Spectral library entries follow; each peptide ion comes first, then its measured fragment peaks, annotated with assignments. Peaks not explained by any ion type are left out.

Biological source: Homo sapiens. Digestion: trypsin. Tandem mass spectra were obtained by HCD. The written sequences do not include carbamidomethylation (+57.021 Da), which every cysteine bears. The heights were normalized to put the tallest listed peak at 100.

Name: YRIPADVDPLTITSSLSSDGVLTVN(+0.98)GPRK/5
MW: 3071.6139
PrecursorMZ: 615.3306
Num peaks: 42
129.102 66 y1-H2O
130.086 13 y1-NH3
136.076 33 Y immonium
147.113 21 y1
173.128 19 SL-CO internal
183.149 26 IP-CO internal
185.165 25 VL-CO internal
187.108 14 DV-CO internal
187.144 24 LT-CO internal
201.124 15 SL internal
211.144 15 IP internal
213.160 12 VL internal
215.103 17 DV internal
215.138 22 LT internal
294.181 23 PLT-H2O internal
312.192 16 PLT internal
358.690 17 b6^2
408.224 15 b7^2
433.255 25 b3
457.288 55 y4
465.737 16 b8^2
514.263 17 b9^2
521.306 17 y10^2
572.314 30 y5
578.820 13 y11^2
601.348 17 b5
612.324 16 b11-H2O^2
621.330 15 b11^2
622.335 30 y12^2
665.851 74 y13^2
671.386 19 y6
716.372 100 b6
722.398 19 y14^2
754.415 20 y7-H2O
765.911 16 y15^2
772.431 38 y7
809.422 23 y16^2
815.441 20 b7
859.949 24 y17^2
885.516 41 y8
930.467 68 b8
1041.603 14 y10
How sure: 0.99

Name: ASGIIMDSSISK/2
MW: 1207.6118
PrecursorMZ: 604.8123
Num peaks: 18
129.102 36 y1-H2O
130.086 9 y1-NH3
131.081 10 a2
147.113 17 y1
159.076 12 b2
198.087 41 b3-H2O
216.097 15 b3
217.118 7 y2-NH3
234.144 24 y2
258.144 12 SGI internal
301.186 59 a4
329.181 27 b4
347.228 6 y3
521.292 16 y5
636.320 29 y6
767.359 75 y7
880.443 100 y8
1050.542 10 y10
How sure: 0.99

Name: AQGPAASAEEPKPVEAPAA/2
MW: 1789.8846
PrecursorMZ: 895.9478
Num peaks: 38
141.102 12 PA-CO internal
155.082 8 GP internal
169.097 31 PA internal
183.076 13 b2-NH3
200.103 16 b2
226.118 13 GPA internal
226.154 12 PK internal
240.134 10 y3-H2O
257.123 6 b3
258.144 100 y3
297.155 12 GPAA internal
329.181 16 y4
337.149 19 b4-NH3
407.203 7 b5-H2O
408.186 26 b5-NH3
422.274 6 PKPV internal
479.229 7 b6-NH3
496.250 9 b6
551.320 6 PKPVE internal
583.281 6 b7
622.355 22 PKPVEA internal
654.338 13 y7
767.886 7 y16^2
783.369 6 b9
851.420 9 b18^2
879.490 43 y9
886.927 9 precursor-H2O^2
912.396 10 b10
1008.535 10 y10
1137.556 15 b12
1208.601 18 y12
1277.622 8 y13-H2O
1295.642 45 y13
1366.678 23 y14
1437.719 7 y15
1462.692 6 b15
1533.759 23 b16
1591.781 9 y17
How sure: 0.99